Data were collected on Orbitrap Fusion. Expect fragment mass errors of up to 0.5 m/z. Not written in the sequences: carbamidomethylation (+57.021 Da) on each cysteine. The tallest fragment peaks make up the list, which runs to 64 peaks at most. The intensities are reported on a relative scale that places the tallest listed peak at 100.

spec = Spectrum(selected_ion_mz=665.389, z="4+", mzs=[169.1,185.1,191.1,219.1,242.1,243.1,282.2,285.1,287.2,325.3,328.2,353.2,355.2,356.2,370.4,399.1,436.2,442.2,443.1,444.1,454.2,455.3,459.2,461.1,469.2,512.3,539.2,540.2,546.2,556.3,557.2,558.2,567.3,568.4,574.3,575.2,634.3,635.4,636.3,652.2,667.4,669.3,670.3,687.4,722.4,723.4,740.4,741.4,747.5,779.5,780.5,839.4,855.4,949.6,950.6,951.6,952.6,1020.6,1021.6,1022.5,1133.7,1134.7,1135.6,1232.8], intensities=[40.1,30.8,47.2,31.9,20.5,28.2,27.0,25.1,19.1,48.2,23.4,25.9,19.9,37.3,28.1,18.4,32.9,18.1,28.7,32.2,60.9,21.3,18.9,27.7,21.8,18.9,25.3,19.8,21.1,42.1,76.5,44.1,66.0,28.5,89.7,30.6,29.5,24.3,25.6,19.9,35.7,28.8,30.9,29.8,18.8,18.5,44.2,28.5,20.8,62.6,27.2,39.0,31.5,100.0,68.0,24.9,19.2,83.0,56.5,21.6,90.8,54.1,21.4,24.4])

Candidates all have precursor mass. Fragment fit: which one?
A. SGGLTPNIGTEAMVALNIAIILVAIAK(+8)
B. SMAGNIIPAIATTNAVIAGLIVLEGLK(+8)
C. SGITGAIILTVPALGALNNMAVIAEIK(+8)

Answer: B (SMAGNIIPAIATTNAVIAGLIVLEGLK(+8)).

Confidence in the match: confident
Annotated peaks:
949.6 y9
1133.7 y11
574.3 b6
1020.6 y10
557.2 b6-NH3
950.6 y9 isotope
567.3 y5
779.5 y7
454.2 y4
1021.6 y10 isotope
1134.7 y11 isotope
325.3 y3
191.1 a2
444.1 b5-NH3
219.1 b2
855.4 b9 or b18(2+)
670.3 b7-NH3
575.2 b6 isotope
687.4 b7
669.3 b7-H2O or b14-H2O(2+)
443.1 b5-H2O
568.4 y5 isotope
461.1 b5
780.5 y7 isotope
1232.8 y12
455.3 y4 isotope
546.2 a6